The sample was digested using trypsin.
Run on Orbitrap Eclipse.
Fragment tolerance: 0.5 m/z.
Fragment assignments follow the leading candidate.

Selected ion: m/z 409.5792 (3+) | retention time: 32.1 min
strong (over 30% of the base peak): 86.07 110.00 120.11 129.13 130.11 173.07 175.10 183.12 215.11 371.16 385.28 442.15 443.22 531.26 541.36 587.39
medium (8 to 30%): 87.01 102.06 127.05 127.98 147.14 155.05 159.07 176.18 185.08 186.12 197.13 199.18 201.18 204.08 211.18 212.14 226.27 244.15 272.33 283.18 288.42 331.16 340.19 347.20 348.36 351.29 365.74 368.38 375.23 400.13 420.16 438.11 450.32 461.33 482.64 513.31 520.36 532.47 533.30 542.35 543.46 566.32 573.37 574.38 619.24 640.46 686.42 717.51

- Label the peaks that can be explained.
  175.10: y1 +R, 385.28: y3 +PL, 587.39: y5 +TT, 686.42: y6 +V, 371.16: b3 +RVD, 442.15: b4 +A, 541.36: b5 +V, 640.46: b6 +V, 129.13: a1, 86.07: Imm-L/I, 542.35: b5 isotope

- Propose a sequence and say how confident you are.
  {"RVDAVVTTPLR": "very high, 99%"}

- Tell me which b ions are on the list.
  b3, b4, b5 and b6.